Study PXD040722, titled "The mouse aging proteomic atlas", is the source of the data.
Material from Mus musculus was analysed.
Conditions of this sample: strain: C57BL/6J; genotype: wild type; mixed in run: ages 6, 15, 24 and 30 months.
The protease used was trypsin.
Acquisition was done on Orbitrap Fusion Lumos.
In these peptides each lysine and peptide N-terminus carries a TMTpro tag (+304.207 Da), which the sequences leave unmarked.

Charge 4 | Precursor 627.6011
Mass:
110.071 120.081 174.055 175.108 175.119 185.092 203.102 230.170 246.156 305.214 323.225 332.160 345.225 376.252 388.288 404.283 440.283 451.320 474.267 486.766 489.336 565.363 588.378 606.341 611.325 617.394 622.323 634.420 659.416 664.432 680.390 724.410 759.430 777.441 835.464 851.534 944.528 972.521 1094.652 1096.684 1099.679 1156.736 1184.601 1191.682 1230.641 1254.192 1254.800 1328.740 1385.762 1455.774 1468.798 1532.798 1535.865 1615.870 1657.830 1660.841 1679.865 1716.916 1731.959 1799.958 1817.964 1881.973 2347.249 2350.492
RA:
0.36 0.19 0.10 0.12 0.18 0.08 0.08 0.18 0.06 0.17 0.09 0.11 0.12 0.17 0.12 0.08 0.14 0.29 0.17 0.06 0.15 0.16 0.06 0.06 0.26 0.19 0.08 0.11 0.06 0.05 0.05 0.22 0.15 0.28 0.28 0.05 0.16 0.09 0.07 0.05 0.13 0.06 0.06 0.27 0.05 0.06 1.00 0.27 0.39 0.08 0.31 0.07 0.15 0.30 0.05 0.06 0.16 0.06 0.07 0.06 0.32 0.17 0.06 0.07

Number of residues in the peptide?
13 residues long.

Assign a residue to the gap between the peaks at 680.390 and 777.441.
The observed gap, 97.051, agrees with the residue mass of proline (P), 97.053.

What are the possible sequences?
ALQW(diox)HPDKNPDNK, probability 90%

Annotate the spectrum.
110.071 (H immonium), 305.214 (tag ion), 376.252 (b1), 451.320 (y1), 486.766 (b5++), 489.336 (b2), 565.363 (y2), 617.394 (b3), 680.390 (y3), 759.430 (y4-H2O), 777.441 (y4), 835.464 (b4), 944.528 (a5), 972.521 (b5), 1184.601 (b7), 1254.192 (precursor++), 1535.865 (y8)

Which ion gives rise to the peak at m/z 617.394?
m/z 617.394 = b3; the first 3 residues (ALQ), charge 1+.

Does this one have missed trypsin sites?
Missed cleavage count: 1; located after K8.